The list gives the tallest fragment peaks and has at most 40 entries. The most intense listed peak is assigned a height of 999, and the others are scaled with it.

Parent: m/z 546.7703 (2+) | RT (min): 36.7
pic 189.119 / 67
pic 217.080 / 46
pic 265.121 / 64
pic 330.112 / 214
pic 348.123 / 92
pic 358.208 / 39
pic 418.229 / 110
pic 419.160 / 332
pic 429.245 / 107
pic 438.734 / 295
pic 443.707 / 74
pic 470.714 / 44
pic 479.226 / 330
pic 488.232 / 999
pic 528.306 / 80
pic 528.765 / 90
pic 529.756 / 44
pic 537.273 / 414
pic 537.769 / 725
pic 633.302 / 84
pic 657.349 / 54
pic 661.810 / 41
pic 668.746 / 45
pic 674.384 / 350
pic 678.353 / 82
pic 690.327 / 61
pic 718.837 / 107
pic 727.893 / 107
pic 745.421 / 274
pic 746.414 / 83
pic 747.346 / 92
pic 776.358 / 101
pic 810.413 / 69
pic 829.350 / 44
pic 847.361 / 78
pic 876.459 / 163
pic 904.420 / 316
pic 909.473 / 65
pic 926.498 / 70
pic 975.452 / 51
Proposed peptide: DTMAQKTQAV
Posterior probability: 99%
Also possible: -
Modifications: none | Molecular formula: C44H77N13O17S | Theoretical neutral mass: 1091.5281 Da | Explained intensity: 72% | Cleavages seen: 7 of 9 | Neutral mass: 1091.526 Da | Residues the ladder does not order: D1-T2, Q5-K6
Fragment matches: {"b2": 217.08, "b3-18": 330.11, "b3": 348.12, "internal QKT": 358.21, "y4": 418.23, "b4": 419.16, "internal AQKT": 429.25, "y8(2+)": 438.73, "b8-18(2+)": 443.71, "b9-18(2+)": 479.23, "b9(2+)": 488.23, "p-18(2+)": 537.77, "y6-17": 657.35, "y6": 674.38, "y7": 745.42, "b7": 776.36, "y8": 876.46, "b8": 904.42, "b9": 975.45}

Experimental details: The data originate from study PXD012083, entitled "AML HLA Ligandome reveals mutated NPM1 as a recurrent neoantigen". The sample is from Homo sapiens. The sample: material: peripheral blood mononuclear cells; clinical group: acute myeloid leukemia; extract: HLA-bound peptides (immunoprecipitation). The peptides were measured without protease digestion. The data were collected using CID fragmentation.